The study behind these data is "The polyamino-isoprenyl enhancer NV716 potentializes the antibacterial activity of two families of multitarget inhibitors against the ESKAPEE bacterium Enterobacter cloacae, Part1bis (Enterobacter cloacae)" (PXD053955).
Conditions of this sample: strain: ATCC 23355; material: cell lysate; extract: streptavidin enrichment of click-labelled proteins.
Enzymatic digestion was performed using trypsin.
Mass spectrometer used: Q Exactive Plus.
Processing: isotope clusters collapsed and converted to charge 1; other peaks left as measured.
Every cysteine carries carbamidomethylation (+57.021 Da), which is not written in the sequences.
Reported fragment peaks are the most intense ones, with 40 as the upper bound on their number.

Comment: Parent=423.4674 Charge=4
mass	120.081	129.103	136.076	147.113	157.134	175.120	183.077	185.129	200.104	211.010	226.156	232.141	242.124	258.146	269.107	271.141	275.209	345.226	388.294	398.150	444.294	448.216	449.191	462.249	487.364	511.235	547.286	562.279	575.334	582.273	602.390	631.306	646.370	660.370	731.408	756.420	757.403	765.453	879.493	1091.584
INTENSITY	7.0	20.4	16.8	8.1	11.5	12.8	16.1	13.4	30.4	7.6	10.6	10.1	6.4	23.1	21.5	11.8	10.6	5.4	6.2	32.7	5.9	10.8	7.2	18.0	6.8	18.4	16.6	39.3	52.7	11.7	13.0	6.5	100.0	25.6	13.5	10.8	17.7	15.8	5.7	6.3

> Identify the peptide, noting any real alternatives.
MHELAETNYDVIKK (0.99)

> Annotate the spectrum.
  147.113 y1+
  275.209 y2+
  388.294 y3+
  487.364 y4+
  602.390 y5+
  765.453 y6+
  879.493 y7+
  269.107 b2+
  398.150 b3+
  511.235 b4+
  582.273 b5+
  129.103 y1-H2O+
  1091.584 y9-H2O+
  136.076 imm. Y

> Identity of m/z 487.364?
m/z 487.364 is labelled y4+, which refers to the last 4 residues (VIKK), charge 1+.

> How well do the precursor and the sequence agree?
The theoretical value, m/z 423.4672, yields a relative error of +0.5 ppm.